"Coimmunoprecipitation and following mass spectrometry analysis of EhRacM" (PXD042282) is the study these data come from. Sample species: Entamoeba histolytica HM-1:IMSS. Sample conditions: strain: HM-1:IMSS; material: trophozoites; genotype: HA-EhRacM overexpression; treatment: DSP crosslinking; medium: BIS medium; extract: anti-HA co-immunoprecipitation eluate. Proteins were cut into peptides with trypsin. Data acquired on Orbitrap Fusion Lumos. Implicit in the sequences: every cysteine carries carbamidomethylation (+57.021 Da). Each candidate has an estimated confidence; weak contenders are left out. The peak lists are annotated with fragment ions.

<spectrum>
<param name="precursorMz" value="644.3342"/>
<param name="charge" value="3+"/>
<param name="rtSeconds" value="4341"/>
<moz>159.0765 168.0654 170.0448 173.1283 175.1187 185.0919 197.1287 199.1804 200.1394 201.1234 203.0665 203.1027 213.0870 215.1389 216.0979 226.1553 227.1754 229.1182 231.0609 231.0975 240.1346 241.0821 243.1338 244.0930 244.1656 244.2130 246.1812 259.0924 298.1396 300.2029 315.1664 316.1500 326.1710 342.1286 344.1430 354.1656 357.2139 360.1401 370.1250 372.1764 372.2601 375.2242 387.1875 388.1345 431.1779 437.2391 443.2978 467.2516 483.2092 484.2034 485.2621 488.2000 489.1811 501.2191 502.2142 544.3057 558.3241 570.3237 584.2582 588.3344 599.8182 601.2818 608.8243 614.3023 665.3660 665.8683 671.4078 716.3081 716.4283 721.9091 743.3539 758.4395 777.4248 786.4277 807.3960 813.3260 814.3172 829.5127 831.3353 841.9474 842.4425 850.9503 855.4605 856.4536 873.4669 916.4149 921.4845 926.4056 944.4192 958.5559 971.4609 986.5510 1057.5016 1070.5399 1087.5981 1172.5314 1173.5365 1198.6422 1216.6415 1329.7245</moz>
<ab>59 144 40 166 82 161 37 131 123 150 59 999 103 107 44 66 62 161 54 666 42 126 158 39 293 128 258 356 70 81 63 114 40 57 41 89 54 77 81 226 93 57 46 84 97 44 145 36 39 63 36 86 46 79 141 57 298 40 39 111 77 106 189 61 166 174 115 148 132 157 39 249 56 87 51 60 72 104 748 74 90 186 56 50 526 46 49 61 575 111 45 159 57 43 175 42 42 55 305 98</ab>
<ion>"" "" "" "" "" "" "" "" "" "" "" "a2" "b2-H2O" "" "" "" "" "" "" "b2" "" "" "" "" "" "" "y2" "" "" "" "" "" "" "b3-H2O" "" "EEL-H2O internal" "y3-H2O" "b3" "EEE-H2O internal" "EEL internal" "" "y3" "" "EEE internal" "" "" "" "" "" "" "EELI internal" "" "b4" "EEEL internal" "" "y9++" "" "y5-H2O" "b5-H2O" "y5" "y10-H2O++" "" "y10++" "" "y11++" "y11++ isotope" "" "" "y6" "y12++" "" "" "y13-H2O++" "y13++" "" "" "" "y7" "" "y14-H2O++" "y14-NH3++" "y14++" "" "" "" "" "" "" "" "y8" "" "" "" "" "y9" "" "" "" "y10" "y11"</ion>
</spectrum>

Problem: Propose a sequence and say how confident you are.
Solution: TEEELIEEELKNVEVK - firm

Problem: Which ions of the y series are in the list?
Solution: y2, y3, y5, y6, y7, y8, y9, y10, y11, y12, y13 and y14.

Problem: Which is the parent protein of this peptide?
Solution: 90 kDa heat shock protein, putative (EHI_163480, C4M3S9), residues 258 to 273.

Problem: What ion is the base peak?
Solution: That's a2 at m/z 203.1027, in other words the first 2 residues (TE), charge 1+, minus CO.

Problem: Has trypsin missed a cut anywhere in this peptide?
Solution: No cut occurred after K11, so the count is 1.